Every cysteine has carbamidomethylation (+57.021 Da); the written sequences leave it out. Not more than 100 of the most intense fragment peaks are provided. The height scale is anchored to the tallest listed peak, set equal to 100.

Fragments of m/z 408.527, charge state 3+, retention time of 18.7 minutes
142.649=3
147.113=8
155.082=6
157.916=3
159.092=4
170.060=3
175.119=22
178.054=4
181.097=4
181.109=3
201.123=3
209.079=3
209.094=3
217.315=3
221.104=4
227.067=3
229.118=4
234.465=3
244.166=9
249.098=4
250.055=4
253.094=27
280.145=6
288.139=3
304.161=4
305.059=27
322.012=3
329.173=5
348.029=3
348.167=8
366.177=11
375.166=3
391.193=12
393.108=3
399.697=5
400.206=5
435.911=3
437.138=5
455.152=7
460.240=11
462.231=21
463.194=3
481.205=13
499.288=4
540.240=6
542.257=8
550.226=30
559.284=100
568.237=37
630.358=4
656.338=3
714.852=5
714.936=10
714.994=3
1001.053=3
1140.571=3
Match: HDIDSPPASER - secure, 99%
PTMs: none
Calculated monoisotopic mass: 1222.5578 Da
Explained intensity: 63%
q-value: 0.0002
Species: Mus musculus
Peaks accounted for:
m/z 175.119: y1+
m/z 304.161: y2+
m/z 391.193: y3+
m/z 462.231: y4+
m/z 559.284: y5+
m/z 280.145: y5++
m/z 656.338: y6+
m/z 253.094: b2+
m/z 366.177: b3+
m/z 481.205: b4+
m/z 568.237: b5+
m/z 542.257: y5-NH3+
m/z 348.167: b3-H2O+
m/z 463.194: b4-H2O+
m/z 550.226: b5-H2O+
m/z 540.240: a5+
m/z 201.123: internal-DI-CO
m/z 229.118: internal-DI

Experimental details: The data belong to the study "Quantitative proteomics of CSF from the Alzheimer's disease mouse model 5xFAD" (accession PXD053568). Sample source (organism): Mus musculus. Conditions of this sample: material: cerebrospinal fluid. The digesting enzyme was trypsin. Measured on Q Exactive HF (HCD).